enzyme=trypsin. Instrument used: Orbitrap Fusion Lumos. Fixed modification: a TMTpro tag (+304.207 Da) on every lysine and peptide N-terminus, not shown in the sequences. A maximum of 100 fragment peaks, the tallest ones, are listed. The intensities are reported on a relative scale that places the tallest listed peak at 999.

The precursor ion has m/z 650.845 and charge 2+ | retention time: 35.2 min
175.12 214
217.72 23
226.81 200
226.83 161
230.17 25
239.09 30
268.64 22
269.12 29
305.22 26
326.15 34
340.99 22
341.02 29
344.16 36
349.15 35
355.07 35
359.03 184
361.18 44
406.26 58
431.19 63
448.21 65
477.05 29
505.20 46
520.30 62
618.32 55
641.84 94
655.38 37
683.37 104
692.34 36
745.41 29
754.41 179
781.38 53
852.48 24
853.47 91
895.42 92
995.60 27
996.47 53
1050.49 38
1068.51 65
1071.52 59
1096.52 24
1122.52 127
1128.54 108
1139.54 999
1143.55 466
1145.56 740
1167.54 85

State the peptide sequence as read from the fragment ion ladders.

The neutral mass calculated from the precursor m/z 650.845 and charge 2+ is 1299.675 Da.

y ions: C-terminus first, starting mass water plus a proton (19.018):
y1 175.12: +156.10 = R
y? 361.18: +186.06 = a gap that could be W, or A + D, or E + G
y? 448.21: +87.03 = S
y? 618.32: +170.11 = a gap that could be A + V, or G + L/I
y? 781.38: +163.06 = Y
y? 895.42: +114.04 = N
From the last y ion up to MH+: 405.26 = T with the terminal +304.21

b series, N-terminal residue first, counted from a proton (1.007):
b1 406.26: +405.25 = T with the terminal +304.21
b2 520.30: +114.04 = N
b3 683.37: +163.07 = Y
b4 754.41: +71.04 = A
b5 853.47: +99.06 = V

What the steps support is TNYAVS<186.06>R; they leave the rest open.

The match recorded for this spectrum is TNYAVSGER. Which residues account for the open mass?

186.06 = GE (calculated 186.064)
Calculated mass 1299.674 Da; observed 1299.675 Da.

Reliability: high
Assignments:
y1	175.12
b4	754.41
b3	683.37
precursor-H2O^2	641.84
y8	895.42
b5	853.47
y4	448.21
y4-NH3	431.19
b2	520.30
b1	406.26
y6	618.32
y7	781.38
y3	361.18
a3	655.38
y3-NH3	344.16
int. NYA	349.15
intact tag	305.22